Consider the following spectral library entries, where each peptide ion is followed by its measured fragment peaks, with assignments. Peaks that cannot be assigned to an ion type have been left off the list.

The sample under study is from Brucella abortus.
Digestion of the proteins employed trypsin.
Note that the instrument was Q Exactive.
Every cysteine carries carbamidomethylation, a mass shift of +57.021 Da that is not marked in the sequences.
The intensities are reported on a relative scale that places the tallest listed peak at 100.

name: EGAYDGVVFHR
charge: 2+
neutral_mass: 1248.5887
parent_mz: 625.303
mass: [136.076, 159.077, 175.120, 187.072, 207.114, 235.110, 240.098, 251.103, 258.109, 279.098, 312.179, 336.120, 350.135, 357.707, 403.163, 415.222, 442.223, 459.247, 496.753, 518.190, 541.289, 558.316, 575.211, 616.299, 657.385, 697.379, 714.407, 811.418, 812.414, 829.434, 974.483, 992.497, 1063.530, 1120.552]
abundance: [95, 3, 40, 27, 11, 3, 13, 2, 25, 13, 23, 9, 5, 3, 9, 2, 5, 46, 8, 9, 3, 69, 11, 7, 15, 6, 100, 3, 6, 93, 3, 47, 8, 3]
annotation: ["Imm-Y", "a2", "y1", "b2", "AY-CO internal", "AY internal", "b3-H2O", "YD-CO internal", "b3", "YD internal", "y2", "YDG internal", "AYD internal", "y6(2+)", "b4-H2O", "y7(2+)", "y3-NH3", "y3", "y8(2+)", "b5-H2O", "y4-NH3", "y4", "b6-H2O", "precursor-H2O(2+)", "y5", "y6-NH3", "y6", "y7-H2O", "y7-NH3", "y7", "y8-H2O", "y8", "y9", "y10"]
ID confidence: high, 99%

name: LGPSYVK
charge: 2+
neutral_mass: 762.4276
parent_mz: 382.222
mass: [129.103, 130.087, 136.076, 143.118, 147.113, 157.098, 167.081, 171.114, 185.092, 224.105, 242.115, 246.182, 251.104, 297.169, 330.146, 348.155, 405.175, 409.247, 447.224, 496.277, 593.331, 650.351]
abundance: [16, 14, 22, 19, 24, 5, 3, 20, 12, 4, 4, 19, 5, 69, 12, 26, 6, 18, 10, 42, 41, 100]
annotation: ["y1-H2O", "y1-NH3", "Imm-Y", "a2", "y1", "PS-CO internal", "PS-H2O internal", "b2", "PS internal", "GPS-H2O internal", "GPS internal", "y2", "SY internal", "y5(2+)", "PSY-H2O internal", "PSY internal", "GPSY internal", "y3", "PSYV internal", "y4", "y5", "y6"]
ID confidence: high, 99%

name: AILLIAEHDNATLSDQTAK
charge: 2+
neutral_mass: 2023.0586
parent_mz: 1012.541
mass: [129.102, 147.113, 157.134, 185.129, 199.181, 218.150, 227.176, 298.213, 319.198, 340.258, 383.300, 411.293, 429.248, 430.233, 447.259, 524.381, 562.286, 595.416, 649.316, 650.814, 724.459, 750.848, 762.400, 807.393, 854.937, 855.420, 861.523, 863.450, 863.936, 864.438, 920.479, 934.482, 976.540, 1003.520, 1004.019, 1048.529, 1090.598, 1161.632, 1163.559, 1244.663, 1262.676, 1283.590, 1300.619, 1357.744, 1375.764, 1411.650, 1429.652, 1482.692, 1500.697, 1577.813, 1613.776, 1726.877]
abundance: [7, 8, 14, 41, 4, 13, 9, 100, 11, 4, 17, 73, 4, 11, 16, 12, 10, 9, 21, 11, 4, 17, 15, 10, 3, 5, 4, 16, 13, 16, 8, 10, 14, 22, 31, 21, 8, 12, 31, 10, 9, 4, 42, 4, 12, 8, 22, 4, 53, 13, 23, 5]
annotation: ["y1-H2O", "y1", "a2", "b2", "IL-CO internal", "y2", "IL internal", "b3", "y3", "ILL internal", "a4", "b4", "y4-H2O", "y4-NH3", "y4", "b5", "y5", "b6", "y6", "y12(2+)", "b7", "y14(2+)", "y7", "y15(2+)", "y16-H2O(2+)", "y16-NH3(2+)", "b8", "y8", "y16(2+)", "y16(2+) isotope", "y17(2+)", "y9", "b9", "precursor-H2O(2+)", "precursor-NH3(2+)", "y10", "b10", "b11", "y11", "b12-H2O", "b12", "y12-NH3", "y12", "b13-H2O", "b13", "y13-H2O", "y13", "y14-H2O", "y14", "b15", "y15", "y16"]
ID confidence: high, 99%

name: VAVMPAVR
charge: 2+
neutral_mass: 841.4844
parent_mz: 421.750
mass: [143.118, 158.093, 169.098, 171.113, 175.119, 203.121, 221.643, 231.117, 257.163, 268.166, 270.181, 425.250, 442.278, 556.291, 573.319, 672.388, 743.426]
abundance: [40, 3, 6, 60, 32, 13, 15, 2, 6, 7, 21, 16, 100, 3, 58, 77, 42]
annotation: ["a2", "y1-NH3", "PA internal", "b2", "y1", "VM-CO internal", "y4(2+)", "VM internal", "y2-NH3", "PAV internal", "b3", "y4-NH3", "y4", "y5-NH3", "y5", "y6", "y7"]
ID confidence: high, 99%

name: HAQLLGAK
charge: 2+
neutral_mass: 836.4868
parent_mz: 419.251
mass: [129.103, 130.087, 147.113, 181.109, 209.104, 214.156, 218.150, 242.150, 275.172, 282.170, 284.196, 313.187, 319.152, 337.162, 355.236, 388.255, 410.244, 410.738, 422.252, 432.235, 450.247, 501.341, 535.337, 563.329, 592.359, 603.328, 612.375, 620.353, 629.398, 663.392, 674.370, 691.391, 700.436]
abundance: [92, 72, 73, 52, 100, 5, 32, 8, 60, 4, 3, 24, 34, 38, 9, 35, 3, 3, 15, 4, 64, 20, 8, 17, 4, 4, 22, 43, 30, 11, 3, 14, 81]
annotation: ["y1-H2O", "y1-NH3", "y1", "a2", "b2", "QL-CO internal", "y2", "QL internal", "y3", "b5(2+)", "LLG internal", "AQL internal", "b3-H2O", "b3", "QLL internal", "y4", "precursor-H2O(2+)", "precursor-NH3(2+)", "a4", "b4-H2O", "b4", "y5", "a5", "b5", "a6", "b6-NH3", "y6-NH3", "b6", "y6", "a7", "b7-NH3", "b7", "y7"]
ID confidence: high, 99%